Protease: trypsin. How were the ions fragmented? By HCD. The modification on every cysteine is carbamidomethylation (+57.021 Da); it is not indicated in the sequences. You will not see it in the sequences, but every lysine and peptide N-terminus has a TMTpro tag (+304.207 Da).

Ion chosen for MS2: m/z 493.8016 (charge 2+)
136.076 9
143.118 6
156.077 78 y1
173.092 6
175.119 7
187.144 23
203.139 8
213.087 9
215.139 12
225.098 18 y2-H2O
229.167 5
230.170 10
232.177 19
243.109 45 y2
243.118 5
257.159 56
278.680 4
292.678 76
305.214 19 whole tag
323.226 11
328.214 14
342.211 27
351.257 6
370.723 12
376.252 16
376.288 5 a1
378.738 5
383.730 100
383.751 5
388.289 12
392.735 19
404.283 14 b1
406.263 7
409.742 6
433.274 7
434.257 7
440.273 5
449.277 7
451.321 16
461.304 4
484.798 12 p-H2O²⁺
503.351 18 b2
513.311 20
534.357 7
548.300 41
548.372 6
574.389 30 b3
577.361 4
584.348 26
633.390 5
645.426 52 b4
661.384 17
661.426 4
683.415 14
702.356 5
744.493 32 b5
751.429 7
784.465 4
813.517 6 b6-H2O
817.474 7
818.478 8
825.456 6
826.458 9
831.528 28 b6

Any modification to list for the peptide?
No, none.

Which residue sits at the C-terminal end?
Histidine, H.

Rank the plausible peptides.
#1 VVAAVSH	99%

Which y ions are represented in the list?
y1 and y2.

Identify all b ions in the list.
b1, b2, b3, b4, b5 and b6.